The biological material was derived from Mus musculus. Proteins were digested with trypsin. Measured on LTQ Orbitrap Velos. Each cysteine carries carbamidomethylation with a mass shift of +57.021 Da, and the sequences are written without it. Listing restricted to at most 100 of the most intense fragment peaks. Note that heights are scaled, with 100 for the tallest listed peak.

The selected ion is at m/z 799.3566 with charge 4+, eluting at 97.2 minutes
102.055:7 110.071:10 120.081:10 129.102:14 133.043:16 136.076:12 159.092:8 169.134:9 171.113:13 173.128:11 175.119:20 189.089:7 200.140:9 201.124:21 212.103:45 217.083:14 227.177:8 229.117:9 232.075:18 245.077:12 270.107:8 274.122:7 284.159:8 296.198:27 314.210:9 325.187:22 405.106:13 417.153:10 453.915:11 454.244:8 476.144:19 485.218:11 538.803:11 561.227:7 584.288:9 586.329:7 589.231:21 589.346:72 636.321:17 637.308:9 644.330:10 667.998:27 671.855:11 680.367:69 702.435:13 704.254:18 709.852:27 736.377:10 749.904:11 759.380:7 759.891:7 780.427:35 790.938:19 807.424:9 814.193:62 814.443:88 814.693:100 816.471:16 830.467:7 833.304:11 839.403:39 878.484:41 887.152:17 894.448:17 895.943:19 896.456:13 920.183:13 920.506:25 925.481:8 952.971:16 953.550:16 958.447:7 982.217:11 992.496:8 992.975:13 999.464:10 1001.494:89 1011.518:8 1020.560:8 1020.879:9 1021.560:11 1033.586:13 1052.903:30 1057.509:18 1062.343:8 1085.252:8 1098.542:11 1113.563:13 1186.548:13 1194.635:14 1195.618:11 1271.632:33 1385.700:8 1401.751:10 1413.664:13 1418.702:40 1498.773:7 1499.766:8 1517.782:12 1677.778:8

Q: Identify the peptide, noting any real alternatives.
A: ACEDIDECSLPNICVFGTCHNLPGLFR
ID confidence: confident
Other possibilities: none close

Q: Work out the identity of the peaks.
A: 102.06 E immonium, 110.07 H immonium, 120.08 F immonium, 133.04 C(cam) immonium, 175.12 y1, 232.08 b2, 325.19 int(LPN), 405.11 int(CED), 476.14 b4, 485.22 int(PNIC), 584.29 int(PNICV), 589.23 b5, 589.35 y5, 636.32 y11(2+), 668.00 y17(3+), 702.44 y6, 704.25 b6, 709.85 y12(2+), 759.38 y13(2+), 816.47 y7, 833.30 b7, 839.40 y14(2+), 895.94 y15(2+), 952.97 y16(2+), 953.55 y8, 992.50 y17-18(2+), 992.98 y17-17(2+), 1001.49 y17(2+), 1062.34 b9-18, 1113.56 y9, 1271.63 y11, 1418.70 y12, 1499.77 y13-18, 1517.78 y13, 1677.78 y14

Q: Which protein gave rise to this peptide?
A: Fibrillin-1 (Fbn1, Q61554), residues 1445 to 1471.

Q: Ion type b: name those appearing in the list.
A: b2, b4, b5, b6 and b7.

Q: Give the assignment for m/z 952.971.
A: Ion: y16(2+). m/z: 952.971. Corresponds to the last 16 residues (NICVFGTCHNLPGLFR), charge 2+.

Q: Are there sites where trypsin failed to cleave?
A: Zero missed sites.